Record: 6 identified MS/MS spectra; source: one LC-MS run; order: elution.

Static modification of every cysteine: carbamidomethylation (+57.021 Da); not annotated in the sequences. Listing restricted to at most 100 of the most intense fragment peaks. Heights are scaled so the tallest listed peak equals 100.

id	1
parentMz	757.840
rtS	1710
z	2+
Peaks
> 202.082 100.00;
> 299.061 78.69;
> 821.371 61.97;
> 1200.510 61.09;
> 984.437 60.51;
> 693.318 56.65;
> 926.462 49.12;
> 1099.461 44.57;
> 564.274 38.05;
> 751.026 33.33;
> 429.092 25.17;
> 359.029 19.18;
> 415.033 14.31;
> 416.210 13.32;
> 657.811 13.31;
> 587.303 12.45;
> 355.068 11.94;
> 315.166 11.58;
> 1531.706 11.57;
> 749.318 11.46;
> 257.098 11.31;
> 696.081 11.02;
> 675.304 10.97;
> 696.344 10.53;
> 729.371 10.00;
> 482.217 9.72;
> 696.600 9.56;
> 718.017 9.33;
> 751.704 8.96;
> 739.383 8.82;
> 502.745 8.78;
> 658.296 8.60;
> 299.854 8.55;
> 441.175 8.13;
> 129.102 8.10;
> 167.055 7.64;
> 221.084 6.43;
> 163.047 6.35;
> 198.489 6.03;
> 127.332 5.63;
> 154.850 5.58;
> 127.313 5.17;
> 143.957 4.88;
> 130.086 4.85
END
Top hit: SNLTN[Deamidated]YQESNTSR [0.99]
Peak identities:
| m/z | ion |
|---|---|
| 202.082 | b2 |
| 315.166 | b3 |
| 416.210 | b4 |
| 564.274 | y5 |
| 675.304 | y6-H2O |
| 693.318 | y6 |
| 749.318 | precursor-NH3(2+) |
| 821.371 | y7 |
| 984.437 | y8 |
| 1099.461 | y9 |
| 1200.510 | y10 |

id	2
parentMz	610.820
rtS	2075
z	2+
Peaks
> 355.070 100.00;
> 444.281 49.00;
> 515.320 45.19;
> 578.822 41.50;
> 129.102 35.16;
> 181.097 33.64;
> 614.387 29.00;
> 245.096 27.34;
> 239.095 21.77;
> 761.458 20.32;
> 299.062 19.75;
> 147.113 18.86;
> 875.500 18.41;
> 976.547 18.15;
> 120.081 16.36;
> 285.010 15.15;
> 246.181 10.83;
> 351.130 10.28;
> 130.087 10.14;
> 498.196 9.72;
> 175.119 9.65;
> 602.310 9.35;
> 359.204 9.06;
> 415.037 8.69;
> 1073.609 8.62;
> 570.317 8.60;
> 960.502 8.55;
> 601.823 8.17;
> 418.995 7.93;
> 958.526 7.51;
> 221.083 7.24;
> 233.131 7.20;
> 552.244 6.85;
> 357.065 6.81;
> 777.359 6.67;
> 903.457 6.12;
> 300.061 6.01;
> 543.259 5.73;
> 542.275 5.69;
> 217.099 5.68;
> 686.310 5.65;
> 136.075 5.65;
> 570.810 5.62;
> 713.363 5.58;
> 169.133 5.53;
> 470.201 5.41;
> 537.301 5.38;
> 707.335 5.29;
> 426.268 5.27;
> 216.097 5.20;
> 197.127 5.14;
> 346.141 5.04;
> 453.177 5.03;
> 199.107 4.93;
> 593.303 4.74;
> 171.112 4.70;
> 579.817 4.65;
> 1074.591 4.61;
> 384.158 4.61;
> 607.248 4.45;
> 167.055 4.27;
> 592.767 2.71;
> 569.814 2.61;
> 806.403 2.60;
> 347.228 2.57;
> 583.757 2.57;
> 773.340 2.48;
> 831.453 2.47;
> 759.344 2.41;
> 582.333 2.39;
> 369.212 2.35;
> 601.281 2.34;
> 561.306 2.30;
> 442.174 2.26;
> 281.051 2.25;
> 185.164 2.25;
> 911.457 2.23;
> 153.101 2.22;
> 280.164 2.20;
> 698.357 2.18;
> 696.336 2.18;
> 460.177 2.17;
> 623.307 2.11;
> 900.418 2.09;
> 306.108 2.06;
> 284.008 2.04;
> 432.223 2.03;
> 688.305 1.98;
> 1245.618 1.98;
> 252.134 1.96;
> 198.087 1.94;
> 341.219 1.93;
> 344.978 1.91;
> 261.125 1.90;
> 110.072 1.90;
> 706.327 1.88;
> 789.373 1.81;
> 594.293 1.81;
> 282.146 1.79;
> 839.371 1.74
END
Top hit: M[Oxidation]PTNFVAPTVK [0.99]
Peak identities:
| m/z | ion |
|---|---|
| 120.081 | immonium F |
| 129.102 | y1-H2O |
| 130.087 | y1-NH3 |
| 147.113 | y1 |
| 181.097 | b2-CH4SO |
| 217.099 | a2 |
| 245.096 | b2 |
| 246.181 | y2 |
| 282.146 | b3-CH4SO |
| 346.141 | b3 |
| 347.228 | y3 |
| 369.212 | internal-VAPT |
| 426.268 | y4-H2O |
| 432.223 | internal-NFVA |
| 442.174 | b4-H2O |
| 444.281 | y4 |
| 515.320 | y5 |
| 537.301 | y10(2+) |
| 543.259 | b5-CH4SO |
| 578.822 | precursor-CH4SO(2+) |
| 601.823 | precursor-H2O(2+) |
| 602.310 | precursor-NH3(2+) |
| 607.248 | b5 |
| 614.387 | y6 |
| 688.305 | b6-H2O |
| 706.327 | b6 |
| 713.363 | b7-CH4SO |
| 759.344 | b7-H2O |
| 761.458 | y7 |
| 777.359 | b7 |
| 875.500 | y8 |
| 911.457 | b9-CH4SO |
| 958.526 | y9-H2O |
| 976.547 | y9 |
| 1073.609 | y10 |

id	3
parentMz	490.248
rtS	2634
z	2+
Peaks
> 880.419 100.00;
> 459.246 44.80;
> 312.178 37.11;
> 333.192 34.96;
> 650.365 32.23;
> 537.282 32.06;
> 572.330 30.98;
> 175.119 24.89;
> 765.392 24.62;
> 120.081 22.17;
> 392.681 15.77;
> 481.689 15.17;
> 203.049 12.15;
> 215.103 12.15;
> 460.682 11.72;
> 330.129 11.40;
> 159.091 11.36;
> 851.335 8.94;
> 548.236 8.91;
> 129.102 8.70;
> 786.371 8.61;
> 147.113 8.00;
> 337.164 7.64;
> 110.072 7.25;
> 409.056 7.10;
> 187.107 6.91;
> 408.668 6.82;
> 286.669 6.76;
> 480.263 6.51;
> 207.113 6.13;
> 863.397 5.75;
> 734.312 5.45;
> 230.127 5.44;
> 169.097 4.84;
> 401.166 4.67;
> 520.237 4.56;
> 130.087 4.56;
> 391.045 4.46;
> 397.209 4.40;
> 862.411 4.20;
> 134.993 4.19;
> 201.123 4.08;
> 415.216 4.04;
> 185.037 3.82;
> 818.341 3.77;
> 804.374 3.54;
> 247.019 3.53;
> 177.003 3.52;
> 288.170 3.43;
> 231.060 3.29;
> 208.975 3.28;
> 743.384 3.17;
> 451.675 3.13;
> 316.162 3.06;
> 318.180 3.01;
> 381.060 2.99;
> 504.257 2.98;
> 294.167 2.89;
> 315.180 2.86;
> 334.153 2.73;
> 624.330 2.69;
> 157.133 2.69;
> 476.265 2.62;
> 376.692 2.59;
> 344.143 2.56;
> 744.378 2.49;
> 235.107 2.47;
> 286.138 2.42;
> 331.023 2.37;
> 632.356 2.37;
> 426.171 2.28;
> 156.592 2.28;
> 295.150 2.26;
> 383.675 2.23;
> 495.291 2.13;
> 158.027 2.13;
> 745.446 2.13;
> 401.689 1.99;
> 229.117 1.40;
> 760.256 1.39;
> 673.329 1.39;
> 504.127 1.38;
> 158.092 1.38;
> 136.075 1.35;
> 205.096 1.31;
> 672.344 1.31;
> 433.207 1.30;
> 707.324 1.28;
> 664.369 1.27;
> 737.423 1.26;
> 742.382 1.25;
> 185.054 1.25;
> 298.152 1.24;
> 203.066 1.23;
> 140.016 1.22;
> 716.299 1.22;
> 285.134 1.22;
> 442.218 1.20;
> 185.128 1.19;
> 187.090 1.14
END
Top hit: VN[Deamidated]DIGFWK [0.99]
Peak identities:
| m/z | ion |
|---|---|
| 120.081 | immonium F |
| 129.102 | y1-H2O |
| 130.087 | y1-NH3 |
| 147.113 | y1 |
| 159.091 | immonium W |
| 187.107 | a2 |
| 201.123 | internal-DI-CO |
| 203.066 | internal-N[Deamidated]D-CO |
| 205.096 | internal-GF |
| 215.103 | b2 |
| 229.117 | internal-DI |
| 231.060 | internal-N[Deamidated]D |
| 286.138 | internal-DIG |
| 315.180 | y2-H2O |
| 316.162 | y2-NH3 |
| 318.180 | internal-IGF |
| 330.129 | b3 |
| 333.192 | y2 |
| 334.153 | internal-FW |
| 344.143 | internal-N[Deamidated]DI |
| 401.166 | internal-N[Deamidated]DIG |
| 433.207 | internal-DIGF |
| 480.263 | y3 |
| 504.257 | internal-IGFW |
| 537.282 | y4 |
| 650.365 | y5 |
| 765.392 | y6 |
| 862.411 | y7-H2O |
| 863.397 | y7-NH3 |
| 880.419 | y7 |

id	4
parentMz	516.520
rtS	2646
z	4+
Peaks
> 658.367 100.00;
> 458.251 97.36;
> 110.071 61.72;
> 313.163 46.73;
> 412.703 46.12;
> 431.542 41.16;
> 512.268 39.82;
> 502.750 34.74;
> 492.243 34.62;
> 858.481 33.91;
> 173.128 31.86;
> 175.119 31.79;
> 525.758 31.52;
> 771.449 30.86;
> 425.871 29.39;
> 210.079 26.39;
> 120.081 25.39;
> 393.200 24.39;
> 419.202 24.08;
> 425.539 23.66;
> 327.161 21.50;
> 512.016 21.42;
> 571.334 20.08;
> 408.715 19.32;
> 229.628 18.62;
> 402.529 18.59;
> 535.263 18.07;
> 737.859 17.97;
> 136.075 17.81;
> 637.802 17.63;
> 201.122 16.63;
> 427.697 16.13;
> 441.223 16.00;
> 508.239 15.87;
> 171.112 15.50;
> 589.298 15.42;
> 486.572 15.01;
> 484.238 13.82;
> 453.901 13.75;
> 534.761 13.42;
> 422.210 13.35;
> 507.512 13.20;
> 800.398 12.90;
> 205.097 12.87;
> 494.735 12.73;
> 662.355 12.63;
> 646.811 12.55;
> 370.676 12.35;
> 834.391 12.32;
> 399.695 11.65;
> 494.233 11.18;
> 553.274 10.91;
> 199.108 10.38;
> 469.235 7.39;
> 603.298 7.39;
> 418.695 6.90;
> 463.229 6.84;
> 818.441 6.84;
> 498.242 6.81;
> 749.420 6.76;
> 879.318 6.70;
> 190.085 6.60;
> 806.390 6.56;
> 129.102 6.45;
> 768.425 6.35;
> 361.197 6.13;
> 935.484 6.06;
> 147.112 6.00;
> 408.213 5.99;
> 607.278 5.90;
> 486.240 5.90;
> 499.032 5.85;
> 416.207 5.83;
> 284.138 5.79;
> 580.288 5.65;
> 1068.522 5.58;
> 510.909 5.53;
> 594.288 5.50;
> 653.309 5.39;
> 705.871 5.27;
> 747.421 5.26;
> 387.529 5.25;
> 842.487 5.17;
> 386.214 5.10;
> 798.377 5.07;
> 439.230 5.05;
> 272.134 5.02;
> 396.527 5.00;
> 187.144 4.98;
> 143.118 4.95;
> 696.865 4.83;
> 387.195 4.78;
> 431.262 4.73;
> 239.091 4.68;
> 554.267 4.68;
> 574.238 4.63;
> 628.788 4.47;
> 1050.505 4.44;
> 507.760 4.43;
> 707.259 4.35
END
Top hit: DRFPHSNLTHSLSLPWR [0.99]
Peak identities:
| m/z | ion |
|---|---|
| 110.071 | immonium H |
| 120.081 | immonium F |
| 173.128 | internal-SL-CO |
| 175.119 | y1 |
| 201.122 | internal-SL |
| 229.628 | y3(2+) |
| 272.134 | b2 |
| 284.138 | internal-PW |
| 327.161 | b5(2+) |
| 361.197 | y2 |
| 370.676 | b6(2+) |
| 402.529 | b10(3+) |
| 418.695 | b7-H2O(2+) |
| 419.202 | b3 |
| 427.697 | b7(2+) |
| 431.542 | b11(3+) |
| 439.230 | internal-LTHS |
| 441.223 | y3-NH3 |
| 458.251 | y3 |
| 469.235 | b12(3+) |
| 484.238 | b8(2+) |
| 498.242 | b13(3+) |
| 512.016 | precursor-H2O(4+) |
| 512.268 | precursor-NH3(4+) |
| 525.758 | b9-H2O(2+) |
| 534.761 | b9(2+) |
| 571.334 | y4 |
| 594.288 | b10-H2O(2+) |
| 603.298 | b10(2+) |
| 637.802 | b11-H2O(2+) |
| 646.811 | b11(2+) |
| 653.309 | b5 |
| 658.367 | y5 |
| 662.355 | y11(2+) |
| 696.865 | y12-H2O(2+) |
| 705.871 | y12(2+) |
| 737.859 | b13-H2O(2+) |
| 771.449 | y6 |
| 858.481 | y7 |
| 1050.505 | b9-H2O |
| 1068.522 | b9 |

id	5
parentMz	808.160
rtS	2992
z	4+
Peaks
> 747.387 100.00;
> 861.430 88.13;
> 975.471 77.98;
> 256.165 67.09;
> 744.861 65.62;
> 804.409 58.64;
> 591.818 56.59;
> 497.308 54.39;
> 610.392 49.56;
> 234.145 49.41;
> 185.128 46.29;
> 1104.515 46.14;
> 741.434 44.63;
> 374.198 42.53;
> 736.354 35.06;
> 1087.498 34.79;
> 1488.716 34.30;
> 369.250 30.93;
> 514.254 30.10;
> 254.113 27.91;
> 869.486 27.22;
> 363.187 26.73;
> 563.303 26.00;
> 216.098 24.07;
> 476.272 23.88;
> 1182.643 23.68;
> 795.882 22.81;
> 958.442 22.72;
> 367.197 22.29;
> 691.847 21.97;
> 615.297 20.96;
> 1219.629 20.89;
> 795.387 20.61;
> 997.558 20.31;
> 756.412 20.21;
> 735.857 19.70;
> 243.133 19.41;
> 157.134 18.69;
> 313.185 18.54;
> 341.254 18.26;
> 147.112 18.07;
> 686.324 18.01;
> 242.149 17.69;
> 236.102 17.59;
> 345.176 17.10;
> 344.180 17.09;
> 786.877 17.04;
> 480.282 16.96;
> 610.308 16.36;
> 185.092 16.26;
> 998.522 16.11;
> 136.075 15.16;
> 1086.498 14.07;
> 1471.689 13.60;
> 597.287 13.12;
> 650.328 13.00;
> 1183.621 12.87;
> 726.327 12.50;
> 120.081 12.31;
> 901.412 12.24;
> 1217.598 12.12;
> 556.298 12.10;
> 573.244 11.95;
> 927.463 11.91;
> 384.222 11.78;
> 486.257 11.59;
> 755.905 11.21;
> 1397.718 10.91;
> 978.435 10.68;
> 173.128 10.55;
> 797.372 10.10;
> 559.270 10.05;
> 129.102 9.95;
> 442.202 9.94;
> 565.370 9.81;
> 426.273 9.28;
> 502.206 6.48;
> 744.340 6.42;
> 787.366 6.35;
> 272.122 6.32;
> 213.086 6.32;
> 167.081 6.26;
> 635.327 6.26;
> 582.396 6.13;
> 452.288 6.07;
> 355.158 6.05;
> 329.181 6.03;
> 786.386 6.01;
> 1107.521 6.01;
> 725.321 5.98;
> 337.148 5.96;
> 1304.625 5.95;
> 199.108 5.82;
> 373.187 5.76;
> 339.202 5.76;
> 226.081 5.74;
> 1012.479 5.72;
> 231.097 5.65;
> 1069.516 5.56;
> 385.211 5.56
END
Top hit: LAALQLMQQNASQLETPSSLENGGPSSLESK picked at isotope +1 [0.90]
Peak identities:
| m/z | ion |
|---|---|
| 129.102 | y1-H2O |
| 147.112 | y1 |
| 157.134 | a2 |
| 167.081 | internal-PS-H2O |
| 185.092 | internal-PS |
| 185.128 | b2 |
| 199.108 | internal-TP |
| 213.086 | internal-ET-H2O |
| 216.098 | internal-SQ |
| 231.097 | internal-ET |
| 234.145 | y2 |
| 242.149 | internal-LQ |
| 243.133 | internal-LE |
| 254.113 | internal-PSS-H2O |
| 256.165 | b3 |
| 272.122 | internal-PSS |
| 313.185 | internal-ALQ |
| 329.181 | internal-SQL |
| 341.254 | a4 |
| 344.180 | internal-LET |
| 345.176 | y3-H2O |
| 363.187 | y3 |
| 369.250 | b4 |
| 374.198 | y7(2+) |
| 384.222 | internal-AALQ |
| 385.211 | internal-PSSL |
| 426.273 | internal-ALQL |
| 442.202 | internal-QQNA |
| 476.272 | y4 |
| 480.282 | b5-NH3 |
| 497.308 | b5 |
| 502.206 | internal-MQQN |
| 514.254 | internal-PSSLE |
| 563.303 | y5 |
| 582.396 | a6 |
| 610.392 | b6 |
| 735.857 | y15-H2O(2+) |
| 736.354 | y15-NH3(2+) |
| 741.434 | b7 |
| 744.861 | y15(2+) |
| 747.387 | y7 |
| 786.877 | y16-NH3(2+) |
| 795.387 | y16(2+) |
| 795.882 | y16(2+)+i |
| 804.409 | y8 |
| 861.430 | y9 |
| 869.486 | b8 |
| 958.442 | y10-NH3 |
| 975.471 | y10 |
| 997.558 | b9 |
| 1086.498 | y11-H2O |
| 1087.498 | y11-NH3 |
| 1104.515 | y11 |
| 1107.521 | y22-H2O(2+) |
| 1217.598 | y12 |
| 1304.625 | y13 |
| 1397.718 | b13 |
| 1471.689 | y15-NH3 |
| 1488.716 | y15 |

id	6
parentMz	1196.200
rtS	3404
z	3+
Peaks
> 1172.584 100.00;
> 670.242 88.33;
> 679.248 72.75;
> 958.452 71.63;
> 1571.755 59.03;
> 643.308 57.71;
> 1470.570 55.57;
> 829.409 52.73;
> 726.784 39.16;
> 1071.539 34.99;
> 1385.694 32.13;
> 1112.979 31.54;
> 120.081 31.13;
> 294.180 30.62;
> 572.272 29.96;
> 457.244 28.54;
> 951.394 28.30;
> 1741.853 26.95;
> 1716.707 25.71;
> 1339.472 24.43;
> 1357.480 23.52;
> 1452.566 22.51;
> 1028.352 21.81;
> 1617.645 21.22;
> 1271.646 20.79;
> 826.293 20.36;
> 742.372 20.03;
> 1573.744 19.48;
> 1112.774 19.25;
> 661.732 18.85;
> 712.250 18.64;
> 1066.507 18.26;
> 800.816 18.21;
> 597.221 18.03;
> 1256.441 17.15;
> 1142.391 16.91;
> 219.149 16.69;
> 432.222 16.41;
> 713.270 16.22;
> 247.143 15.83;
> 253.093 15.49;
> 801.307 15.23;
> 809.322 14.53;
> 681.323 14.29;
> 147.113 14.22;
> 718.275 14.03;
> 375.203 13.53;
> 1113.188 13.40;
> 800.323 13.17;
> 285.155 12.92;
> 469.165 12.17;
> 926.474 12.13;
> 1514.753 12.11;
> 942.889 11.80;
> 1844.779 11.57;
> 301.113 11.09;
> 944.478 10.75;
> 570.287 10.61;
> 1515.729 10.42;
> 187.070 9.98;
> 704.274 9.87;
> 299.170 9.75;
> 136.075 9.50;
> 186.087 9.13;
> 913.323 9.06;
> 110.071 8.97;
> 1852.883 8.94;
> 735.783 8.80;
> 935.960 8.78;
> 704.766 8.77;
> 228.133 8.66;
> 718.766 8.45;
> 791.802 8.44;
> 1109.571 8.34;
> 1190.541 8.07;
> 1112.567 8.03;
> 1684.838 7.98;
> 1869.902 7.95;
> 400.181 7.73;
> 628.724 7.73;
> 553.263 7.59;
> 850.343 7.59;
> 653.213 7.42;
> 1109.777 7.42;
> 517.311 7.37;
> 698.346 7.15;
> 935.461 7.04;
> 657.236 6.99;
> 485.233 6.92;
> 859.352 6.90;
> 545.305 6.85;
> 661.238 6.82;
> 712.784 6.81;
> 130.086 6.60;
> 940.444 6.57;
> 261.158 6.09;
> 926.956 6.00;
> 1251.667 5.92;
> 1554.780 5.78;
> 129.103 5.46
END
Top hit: HDSEQDNSDNNTIFVQGLGENVTIESVADYFK picked at isotope +1 [0.90]
Peak identities:
| m/z | ion |
|---|---|
| 110.071 | immonium H |
| 120.081 | immonium F |
| 129.103 | y1-H2O |
| 130.086 | y1-NH3 |
| 136.075 | immonium Y |
| 147.113 | y1 |
| 186.087 | internal-QG |
| 187.070 | internal-GE |
| 219.149 | internal-FV-CO |
| 228.133 | internal-VQ |
| 247.143 | internal-FV |
| 253.093 | b2 |
| 261.158 | internal-IF |
| 285.155 | internal-VQG |
| 294.180 | y2 |
| 299.170 | internal-QGL |
| 301.113 | internal-GEN |
| 375.203 | internal-FVQ |
| 400.181 | internal-GENV |
| 432.222 | internal-FVQG |
| 457.244 | y3 |
| 469.165 | b4 |
| 572.272 | y4 |
| 597.221 | b5 |
| 628.724 | b11(2+) |
| 643.308 | y5 |
| 670.242 | b12-H2O(2+) |
| 679.248 | b12(2+) |
| 712.250 | b6 |
| 726.784 | b13-H2O(2+) |
| 735.783 | b13(2+) |
| 742.372 | y6 |
| 800.323 | b14-H2O(2+) |
| 800.816 | b14-NH3(2+) |
| 809.322 | b14(2+) |
| 826.293 | b7 |
| 829.409 | y7 |
| 850.343 | b15-NH3(2+) |
| 913.323 | b8 |
| 926.956 | y17-NH3(2+) |
| 935.461 | y17(2+) |
| 935.960 | y17(2+)+i |
| 940.444 | y8-H2O |
| 942.889 | b17-NH3(2+) |
| 951.394 | b17(2+) |
| 958.452 | y8 |
| 1028.352 | b9 |
| 1071.539 | y9 |
| 1142.391 | b10 |
| 1172.584 | y10 |
| 1256.441 | b11 |
| 1271.646 | y11 |
| 1339.472 | b12-H2O |
| 1357.480 | b12 |
| 1385.694 | y12 |
| 1452.566 | b13-H2O |
| 1470.570 | b13 |
| 1514.753 | y13 |
| 1571.755 | y14 |
| 1617.645 | b14 |
| 1684.838 | y15 |
| 1716.707 | b15 |
| 1741.853 | y16 |
| 1844.779 | b16 |
| 1852.883 | y17-NH3 |
| 1869.902 | y17 |

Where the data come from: Sample organism: Homo sapiens. The digest was prepared with trypsin. Fragmented using HCD.